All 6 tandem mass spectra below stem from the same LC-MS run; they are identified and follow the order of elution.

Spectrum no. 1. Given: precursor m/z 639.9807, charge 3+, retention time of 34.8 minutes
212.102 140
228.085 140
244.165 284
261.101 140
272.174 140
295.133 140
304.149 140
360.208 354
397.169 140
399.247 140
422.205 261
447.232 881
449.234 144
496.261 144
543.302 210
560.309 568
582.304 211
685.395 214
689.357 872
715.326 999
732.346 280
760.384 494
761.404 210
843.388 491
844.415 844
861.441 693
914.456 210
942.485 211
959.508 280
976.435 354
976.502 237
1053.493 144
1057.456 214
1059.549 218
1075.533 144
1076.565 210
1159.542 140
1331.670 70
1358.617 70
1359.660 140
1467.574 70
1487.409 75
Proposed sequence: RIEGSGDQVDTAELSGGAR
Confidence: high
Could also be: n/a
Interpreted peaks:
212.102 140 n/a
228.085 140 n/a
244.165 284 n/a
261.101 140 n/a
272.174 140 n/a
295.133 140 n/a
304.149 140 n/a
360.208 354 n/a
397.169 140 n/a
399.247 140 n/a
422.205 261 b8^2+
447.232 881 y5
449.234 144 n/a
496.261 144 n/a
543.302 210 n/a
560.309 568 y6
582.304 211 b6-18
685.395 214 n/a
689.357 872 y7
715.326 999 b7
732.346 280 n/a
760.384 494 y8
761.404 210 n/a
843.388 491 b8
844.415 844 y9-17
861.441 693 y9
914.456 210 n/a
942.485 211 n/a
959.508 280 n/a
976.435 354 n/a
976.502 237 n/a
1053.493 144 n/a
1057.456 214 n/a
1059.549 218 n/a
1075.533 144 y11
1076.565 210 n/a
1159.542 140 n/a
1331.670 70 n/a
1358.617 70 b13
1359.660 140 n/a
1467.574 70 n/a
1487.409 75 n/a

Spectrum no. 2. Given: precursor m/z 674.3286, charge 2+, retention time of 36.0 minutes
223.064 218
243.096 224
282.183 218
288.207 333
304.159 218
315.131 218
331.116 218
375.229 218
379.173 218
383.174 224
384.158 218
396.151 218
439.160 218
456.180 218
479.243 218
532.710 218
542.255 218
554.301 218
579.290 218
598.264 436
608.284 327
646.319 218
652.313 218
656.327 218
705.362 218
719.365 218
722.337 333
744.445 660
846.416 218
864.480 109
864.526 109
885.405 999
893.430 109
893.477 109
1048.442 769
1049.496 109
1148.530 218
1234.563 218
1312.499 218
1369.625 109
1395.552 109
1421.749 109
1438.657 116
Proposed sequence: ISVYYNEASSSK
Confidence: very high
Could also be: n/a
Interpreted peaks:
223.064 218 n/a
243.096 224 n/a
282.183 218 b3-18
288.207 333 n/a
304.159 218 n/a
315.131 218 NEA internal
331.116 218 n/a
375.229 218 n/a
379.173 218 n/a
383.174 224 n/a
384.158 218 n/a
396.151 218 n/a
439.160 218 n/a
456.180 218 n/a
479.243 218 y5
532.710 218 n/a
542.255 218 n/a
554.301 218 n/a
579.290 218 n/a
598.264 436 n/a
608.284 327 y6
646.319 218 n/a
652.313 218 n/a
656.327 218 n/a
705.362 218 n/a
719.365 218 n/a
722.337 333 y7
744.445 660 n/a
846.416 218 n/a
864.480 109 n/a
864.526 109 n/a
885.405 999 y8
893.430 109 n/a
893.477 109 n/a
1048.442 769 y9
1049.496 109 n/a
1148.530 218 n/a
1234.563 218 y11
1312.499 218 n/a
1369.625 109 n/a
1395.552 109 n/a
1421.749 109 n/a
1438.657 116 n/a

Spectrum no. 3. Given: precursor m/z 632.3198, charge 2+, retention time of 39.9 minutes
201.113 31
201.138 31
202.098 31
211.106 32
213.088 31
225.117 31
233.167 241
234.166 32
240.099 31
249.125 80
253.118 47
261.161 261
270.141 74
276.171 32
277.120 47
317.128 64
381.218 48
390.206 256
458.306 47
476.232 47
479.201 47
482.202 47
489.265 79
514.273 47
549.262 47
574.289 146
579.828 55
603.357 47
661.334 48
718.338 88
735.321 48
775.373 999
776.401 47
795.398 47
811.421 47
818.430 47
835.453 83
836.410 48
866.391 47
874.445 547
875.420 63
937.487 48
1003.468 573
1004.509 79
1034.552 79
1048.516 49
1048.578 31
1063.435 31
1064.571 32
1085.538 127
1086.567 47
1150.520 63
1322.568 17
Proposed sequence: LFEVGGSPNSTR
Confidence: high
Could also be: n/a
Interpreted peaks:
201.113 31 n/a
201.138 31 n/a
202.098 31 n/a
211.106 32 n/a
213.088 31 n/a
225.117 31 n/a
233.167 241 a2
234.166 32 n/a
240.099 31 n/a
249.125 80 FE-28 internal
253.118 47 n/a
261.161 261 b2
270.141 74 n/a
276.171 32 y2
277.120 47 FE internal
317.128 64 n/a
381.218 48 n/a
390.206 256 b3
458.306 47 n/a
476.232 47 n/a
479.201 47 n/a
482.202 47 n/a
489.265 79 b4
514.273 47 n/a
549.262 47 n/a
574.289 146 y5
579.828 55 n/a
603.357 47 n/a
661.334 48 y6
718.338 88 y7
735.321 48 n/a
775.373 999 y8
776.401 47 n/a
795.398 47 n/a
811.421 47 n/a
818.430 47 n/a
835.453 83 n/a
836.410 48 n/a
866.391 47 n/a
874.445 547 y9
875.420 63 n/a
937.487 48 n/a
1003.468 573 y10
1004.509 79 n/a
1034.552 79 n/a
1048.516 49 n/a
1048.578 31 n/a
1063.435 31 n/a
1064.571 32 n/a
1085.538 127 n/a
1086.567 47 n/a
1150.520 63 n/a
1322.568 17 n/a

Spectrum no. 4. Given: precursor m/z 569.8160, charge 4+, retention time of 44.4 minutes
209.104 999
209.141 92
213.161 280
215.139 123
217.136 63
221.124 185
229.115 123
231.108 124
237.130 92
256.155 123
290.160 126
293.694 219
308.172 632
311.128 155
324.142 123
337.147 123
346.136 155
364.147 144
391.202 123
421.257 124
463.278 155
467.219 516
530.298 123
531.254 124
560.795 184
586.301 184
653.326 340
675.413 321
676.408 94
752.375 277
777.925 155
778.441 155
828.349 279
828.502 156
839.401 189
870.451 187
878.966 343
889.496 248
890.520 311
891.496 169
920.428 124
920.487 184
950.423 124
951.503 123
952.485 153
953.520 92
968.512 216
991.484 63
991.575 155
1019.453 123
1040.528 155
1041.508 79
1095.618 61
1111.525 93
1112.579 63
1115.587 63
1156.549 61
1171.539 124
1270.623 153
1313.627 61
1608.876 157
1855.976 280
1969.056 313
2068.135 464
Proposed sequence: AHVIVMAATNRPNSIDAALRR
Confidence: high
Could also be: n/a
Interpreted peaks:
209.104 999 b2
209.141 92 n/a
213.161 280 n/a
215.139 123 n/a
217.136 63 n/a
221.124 185 n/a
229.115 123 n/a
231.108 124 n/a
237.130 92 n/a
256.155 123 n/a
290.160 126 b3-18
293.694 219 y5^2+
308.172 632 b3
311.128 155 n/a
324.142 123 n/a
337.147 123 n/a
346.136 155 n/a
364.147 144 n/a
391.202 123 n/a
421.257 124 b4
463.278 155 n/a
467.219 516 n/a
530.298 123 n/a
531.254 124 n/a
560.795 184 n/a
586.301 184 y16^3+
653.326 340 n/a
675.413 321 n/a
676.408 94 n/a
752.375 277 n/a
777.925 155 y14^2+
778.441 155 n/a
828.349 279 n/a
828.502 156 n/a
839.401 189 n/a
870.451 187 y16-17^2+
878.966 343 y16^2+
889.496 248 n/a
890.520 311 n/a
891.496 169 n/a
920.428 124 n/a
920.487 184 n/a
950.423 124 n/a
951.503 123 n/a
952.485 153 n/a
953.520 92 n/a
968.512 216 n/a
991.484 63 b10-17
991.575 155 n/a
1019.453 123 n/a
1040.528 155 n/a
1041.508 79 n/a
1095.618 61 n/a
1111.525 93 n/a
1112.579 63 n/a
1115.587 63 n/a
1156.549 61 n/a
1171.539 124 n/a
1270.623 153 n/a
1313.627 61 n/a
1608.876 157 y15-17
1855.976 280 y17
1969.056 313 y18
2068.135 464 y19

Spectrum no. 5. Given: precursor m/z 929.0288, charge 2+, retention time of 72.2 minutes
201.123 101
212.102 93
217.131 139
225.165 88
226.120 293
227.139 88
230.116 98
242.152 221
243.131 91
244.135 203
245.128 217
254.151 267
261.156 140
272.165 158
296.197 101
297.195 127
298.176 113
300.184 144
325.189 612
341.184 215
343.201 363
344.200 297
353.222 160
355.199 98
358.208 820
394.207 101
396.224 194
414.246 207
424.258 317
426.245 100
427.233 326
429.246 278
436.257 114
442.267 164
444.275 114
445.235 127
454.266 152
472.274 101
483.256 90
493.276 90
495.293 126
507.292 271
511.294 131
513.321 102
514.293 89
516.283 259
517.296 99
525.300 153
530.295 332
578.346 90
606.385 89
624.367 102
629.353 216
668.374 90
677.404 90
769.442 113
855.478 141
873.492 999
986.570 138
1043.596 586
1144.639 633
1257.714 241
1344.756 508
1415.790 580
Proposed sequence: VAATVASLTGLPFVTAPNK
Confidence: very high
Could also be: n/a
Interpreted peaks:
201.123 101 TV internal
212.102 93 PN internal
217.131 139 n/a
225.165 88 n/a
226.120 293 n/a
227.139 88 n/a
230.116 98 n/a
242.152 221 b3
243.131 91 n/a
244.135 203 n/a
245.128 217 PF internal
254.151 267 n/a
261.156 140 y2
272.165 158 n/a
296.197 101 n/a
297.195 127 n/a
298.176 113 n/a
300.184 144 n/a
325.189 612 b4-18
341.184 215 y3-17
343.201 363 b4
344.200 297 PFV internal
353.222 160 n/a
355.199 98 n/a
358.208 820 y3
394.207 101 n/a
396.224 194 n/a
414.246 207 n/a
424.258 317 b5-18
426.245 100 n/a
427.233 326 n/a
429.246 278 y4
436.257 114 n/a
442.267 164 b5
444.275 114 n/a
445.235 127 n/a
454.266 152 n/a
472.274 101 n/a
483.256 90 n/a
493.276 90 n/a
495.293 126 b6-18
507.292 271 n/a
511.294 131 n/a
513.321 102 n/a
514.293 89 n/a
516.283 259 PFVTA internal
517.296 99 n/a
525.300 153 n/a
530.295 332 y5
578.346 90 n/a
606.385 89 n/a
624.367 102 n/a
629.353 216 y6
668.374 90 n/a
677.404 90 n/a
769.442 113 n/a
855.478 141 y8-18
873.492 999 y8
986.570 138 y9
1043.596 586 y10
1144.639 633 y11
1257.714 241 y12
1344.756 508 y13
1415.790 580 y14

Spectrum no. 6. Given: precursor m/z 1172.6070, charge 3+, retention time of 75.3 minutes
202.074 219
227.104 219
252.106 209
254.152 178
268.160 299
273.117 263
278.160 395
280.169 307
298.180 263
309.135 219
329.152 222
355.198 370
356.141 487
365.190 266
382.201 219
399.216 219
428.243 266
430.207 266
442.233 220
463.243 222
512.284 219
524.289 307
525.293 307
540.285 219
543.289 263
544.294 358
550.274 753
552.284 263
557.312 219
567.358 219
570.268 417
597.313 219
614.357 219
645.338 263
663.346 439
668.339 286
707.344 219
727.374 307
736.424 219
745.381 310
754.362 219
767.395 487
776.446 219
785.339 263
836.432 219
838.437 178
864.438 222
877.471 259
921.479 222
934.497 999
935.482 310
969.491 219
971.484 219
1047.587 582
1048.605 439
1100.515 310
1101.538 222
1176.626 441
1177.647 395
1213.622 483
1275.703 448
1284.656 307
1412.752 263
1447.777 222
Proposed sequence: MSKPVTTPEEIAQVATISANGDVEIGTIISNAMK
Confidence: high
Could also be: n/a
Interpreted peaks:
202.074 219 n/a
227.104 219 n/a
252.106 209 n/a
254.152 178 n/a
268.160 299 n/a
273.117 263 SAN internal
278.160 395 n/a
280.169 307 n/a
298.180 263 n/a
309.135 219 n/a
329.152 222 n/a
355.198 370 n/a
356.141 487 n/a
365.190 266 n/a
382.201 219 n/a
399.216 219 n/a
428.243 266 n/a
430.207 266 n/a
442.233 220 n/a
463.243 222 n/a
512.284 219 n/a
524.289 307 y10^2+
525.293 307 b5-18
540.285 219 n/a
543.289 263 b5
544.294 358 n/a
550.274 753 y5
552.284 263 n/a
557.312 219 n/a
567.358 219 n/a
570.268 417 n/a
597.313 219 n/a
614.357 219 n/a
645.338 263 y6-18
663.346 439 y6
668.339 286 n/a
707.344 219 n/a
727.374 307 b7-18
736.424 219 n/a
745.381 310 b7
754.362 219 n/a
767.395 487 n/a
776.446 219 y7
785.339 263 n/a
836.432 219 n/a
838.437 178 n/a
864.438 222 n/a
877.471 259 y8
921.479 222 n/a
934.497 999 y9
935.482 310 n/a
969.491 219 b19-17^2+
971.484 219 b9
1047.587 582 y10
1048.605 439 n/a
1100.515 310 b10
1101.538 222 n/a
1176.626 441 y11
1177.647 395 n/a
1213.622 483 b11
1275.703 448 y12
1284.656 307 b12
1412.752 263 n/a
1447.777 222 n/a

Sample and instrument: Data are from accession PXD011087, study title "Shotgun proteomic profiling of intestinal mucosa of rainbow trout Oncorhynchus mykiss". Sample: Oncorhynchus mykiss. Experimental condition: material: posterior intestinal mucosa; treatment: Yersinia ruckeri biotype 2 (A7959-11) bath exposure; time: 3 days post exposure; extract: FASP tryptic digest. Proteolytic enzyme: trypsin. The instrument in this experiment was TripleTOF 5600.